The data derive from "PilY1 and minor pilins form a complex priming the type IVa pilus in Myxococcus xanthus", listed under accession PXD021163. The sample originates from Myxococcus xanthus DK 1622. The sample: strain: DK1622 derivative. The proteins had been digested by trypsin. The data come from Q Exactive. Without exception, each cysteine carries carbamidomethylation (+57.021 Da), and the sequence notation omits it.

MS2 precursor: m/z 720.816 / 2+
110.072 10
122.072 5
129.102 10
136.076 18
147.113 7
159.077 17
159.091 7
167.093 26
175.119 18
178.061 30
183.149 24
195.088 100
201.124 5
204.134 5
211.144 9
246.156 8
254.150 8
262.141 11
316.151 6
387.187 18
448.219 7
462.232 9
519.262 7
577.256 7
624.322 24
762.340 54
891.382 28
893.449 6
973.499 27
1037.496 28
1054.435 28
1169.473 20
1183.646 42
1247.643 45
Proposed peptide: ASLDYEGQDSEAR (confidence 99%)
Mods: none; Calculated mass: 1439.6165 Da; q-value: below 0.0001; Source protein: NAD glycohydrolase translocation F5/8 type C domain-containing protein (MXAN_2312, Q1D9Z1); Organism: Myxococcus xanthus; Neutral mass: 1439.617 Da; Order not fixed by the main ion series: A1-S2, G7-Q8, S10-E11
Explained peaks: imm(Y) at 136.076; b2 at 159.077; y1 at 175.119; y2 at 246.156; b3-H2O at 254.150; internal SLD at 316.151; b4 at 387.187; y4 at 462.232; y5 at 577.256; y7 at 762.340; y8 at 891.382; y9 at 1054.435; y10 at 1169.473